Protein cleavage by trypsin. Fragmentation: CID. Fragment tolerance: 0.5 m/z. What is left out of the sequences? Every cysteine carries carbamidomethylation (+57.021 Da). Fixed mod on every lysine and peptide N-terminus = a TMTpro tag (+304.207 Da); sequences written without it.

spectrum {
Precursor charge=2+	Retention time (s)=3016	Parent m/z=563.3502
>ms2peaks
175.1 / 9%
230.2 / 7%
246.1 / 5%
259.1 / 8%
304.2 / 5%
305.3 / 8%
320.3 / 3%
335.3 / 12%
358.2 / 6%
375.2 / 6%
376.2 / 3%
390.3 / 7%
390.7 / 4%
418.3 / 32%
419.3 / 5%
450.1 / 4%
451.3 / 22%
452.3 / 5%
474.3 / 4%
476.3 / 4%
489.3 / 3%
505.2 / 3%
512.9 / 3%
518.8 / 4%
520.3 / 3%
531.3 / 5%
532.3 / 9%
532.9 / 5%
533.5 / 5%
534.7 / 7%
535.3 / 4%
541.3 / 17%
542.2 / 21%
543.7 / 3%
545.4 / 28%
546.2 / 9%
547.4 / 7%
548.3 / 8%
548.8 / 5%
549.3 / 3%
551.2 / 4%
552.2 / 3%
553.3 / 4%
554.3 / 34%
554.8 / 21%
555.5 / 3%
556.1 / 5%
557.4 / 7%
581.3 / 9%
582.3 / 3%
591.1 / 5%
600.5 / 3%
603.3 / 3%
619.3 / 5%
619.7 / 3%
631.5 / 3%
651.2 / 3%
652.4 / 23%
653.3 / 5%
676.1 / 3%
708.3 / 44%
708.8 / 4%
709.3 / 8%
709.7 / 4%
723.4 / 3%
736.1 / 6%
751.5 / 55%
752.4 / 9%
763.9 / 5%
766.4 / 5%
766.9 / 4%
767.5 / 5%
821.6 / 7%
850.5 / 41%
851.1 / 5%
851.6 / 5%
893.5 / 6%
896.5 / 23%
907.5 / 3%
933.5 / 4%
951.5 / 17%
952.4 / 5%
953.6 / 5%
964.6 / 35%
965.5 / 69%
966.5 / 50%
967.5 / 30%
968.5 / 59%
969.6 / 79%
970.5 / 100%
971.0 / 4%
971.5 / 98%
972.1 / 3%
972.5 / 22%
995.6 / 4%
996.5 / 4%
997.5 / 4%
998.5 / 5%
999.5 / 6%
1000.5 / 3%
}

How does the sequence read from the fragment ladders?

The precursor at m/z 563.3502, charge 2+, has a neutral mass of 1124.686 Da.

The y-ion series, read from the C-terminus, with a start of 19.018 (water plus a proton):
y1 175.1: +156.1 = R
y3 375.2: +200.1 = maybe A + E, or L/I + S, or T + V; order not shown
y4 474.3: +99.1 = V
y5 545.4: +71.1 = A
y6 708.3: +162.9 = Y
Taking the last y ion from MH+ leaves 417.4 = L/I with the terminal +304.21

b series read N-terminus first; origin at a proton (1.007):
b1 418.3: +417.3 = L/I with the terminal +304.21
b2 581.3: +163.0 = Y
b3 652.4: +71.1 = A
b4 751.5: +99.1 = V
b5 850.5: +99.0 = V
b6 951.5: +101.0 = T
What is left from the last b ion to MH+ less water: 156.2 = R

So the match is LYAVVTR, and its mass works out to 1124.688 Da. The mass differences alone cannot distinguish L from I.

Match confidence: 0.99
Fragment annotation: [(175.1, "y1"), (259.1, "y2-NH3"), (358.2, "y3-NH3"), (375.2, "y3"), (390.3, "a1"), (418.3, "b1"), (419.3, "b1 M+1"), (474.3, "y4"), (545.4, "y5"), (546.2, "y5 M+1"), (553.3, "a2"), (554.3, "prec-H2O++"), (581.3, "b2"), (582.3, "b2 M+1"), (652.4, "b3"), (653.3, "b3 M+1"), (708.3, "y6"), (751.5, "b4"), (752.4, "b4 M+1"), (850.5, "b5"), (933.5, "b6-H2O"), (951.5, "b6"), (952.4, "b6 M+1")]